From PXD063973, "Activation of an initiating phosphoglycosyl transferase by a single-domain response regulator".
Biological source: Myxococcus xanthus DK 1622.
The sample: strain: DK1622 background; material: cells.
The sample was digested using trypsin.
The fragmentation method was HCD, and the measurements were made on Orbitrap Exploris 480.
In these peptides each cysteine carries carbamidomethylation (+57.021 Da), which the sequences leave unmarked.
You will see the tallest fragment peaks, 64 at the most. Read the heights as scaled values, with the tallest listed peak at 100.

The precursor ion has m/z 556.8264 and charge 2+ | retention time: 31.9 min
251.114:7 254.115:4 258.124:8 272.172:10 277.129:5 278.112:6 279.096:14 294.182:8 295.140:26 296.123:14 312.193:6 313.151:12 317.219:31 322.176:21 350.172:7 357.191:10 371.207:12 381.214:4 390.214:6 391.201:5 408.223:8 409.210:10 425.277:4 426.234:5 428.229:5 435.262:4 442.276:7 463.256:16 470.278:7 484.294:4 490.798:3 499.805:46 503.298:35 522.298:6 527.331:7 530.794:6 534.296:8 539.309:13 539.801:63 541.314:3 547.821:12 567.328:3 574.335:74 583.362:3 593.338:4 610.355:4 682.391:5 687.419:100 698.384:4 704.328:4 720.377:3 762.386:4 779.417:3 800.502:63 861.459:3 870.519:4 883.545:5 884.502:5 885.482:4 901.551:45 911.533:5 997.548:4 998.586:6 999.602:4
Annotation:
317.22	y(3) +VAK
503.30	y(4) +W
574.34	y(5) +A
687.42	y(6) +L
800.50	y(7) +L
901.55	y(8) +T
499.81	y(9)^2 +P
313.15	b(3) +NPT
426.23	b(4) +L
610.36	b(6) +LA
883.55	y(8)-H2O
442.28	y(8)-H2O^2
490.80	y(9)-H2O^2
295.14	b(3)-H2O
296.12	b(3)-NH3
408.22	b(4)-H2O
409.21	b(4)-NH3
547.82	precursor-H2O^2
258.12	internal AW
294.18	internal PTL-H2O
312.19	internal PTL
357.19	internal AWV
371.21	internal LAW
425.28	internal PTLL
428.23	internal AWVA
470.28	internal LAWV
484.29	internal LLAW
682.39	internal PTLLAW
Proposed sequence: NPTLLAWVAK - confident, 99%
Modifications: none
Molecular formula: C53H85N13O13
Theoretical neutral mass: 1111.6390 Da
Explained intensity: 67%
Cleavages seen: 7 of 9
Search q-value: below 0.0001
Protein match: Phosphoenolpyruvate carboxykinase [GTP] (pckG, Q1DCV2)
Neutral mass: 1111.638 Da
Order not fixed by the main ion series: V8-K10